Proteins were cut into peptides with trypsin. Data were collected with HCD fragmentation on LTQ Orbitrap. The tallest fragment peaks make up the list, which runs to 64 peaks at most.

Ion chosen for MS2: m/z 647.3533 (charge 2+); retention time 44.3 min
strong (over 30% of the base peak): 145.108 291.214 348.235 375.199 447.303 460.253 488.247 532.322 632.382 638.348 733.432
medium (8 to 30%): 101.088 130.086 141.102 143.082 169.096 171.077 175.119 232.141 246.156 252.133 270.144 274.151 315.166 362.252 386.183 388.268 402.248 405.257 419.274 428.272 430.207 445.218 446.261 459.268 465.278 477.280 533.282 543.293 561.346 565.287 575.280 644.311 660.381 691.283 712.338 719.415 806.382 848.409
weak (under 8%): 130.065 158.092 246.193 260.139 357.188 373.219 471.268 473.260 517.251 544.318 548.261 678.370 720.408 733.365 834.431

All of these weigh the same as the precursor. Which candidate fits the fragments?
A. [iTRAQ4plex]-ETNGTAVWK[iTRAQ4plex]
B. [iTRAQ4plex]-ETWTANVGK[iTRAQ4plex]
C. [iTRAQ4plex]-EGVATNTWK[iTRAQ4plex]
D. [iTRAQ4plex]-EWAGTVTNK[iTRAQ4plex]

It is B, [iTRAQ4plex]-ETWTANVGK[iTRAQ4plex]. In terms of matched b and y ions, the counts are 4 for A, 10 for B, 2 for C and 3 for D.

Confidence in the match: 99%
Identified fragments: 145.108 [intact tag], 246.156 [a1], 274.151 [b1], 291.214 [y1], 348.235 [y2], 357.188 [b2-H2O], 375.199 [b2], 447.303 [y3], 460.253 [y7++], 533.282 [a3], 544.318 [y4-NH3], 561.346 [y4], 632.382 [y5], 638.348 [parent-H2O++], 644.311 [b4-H2O], 733.365 [b5], 733.432 [y6]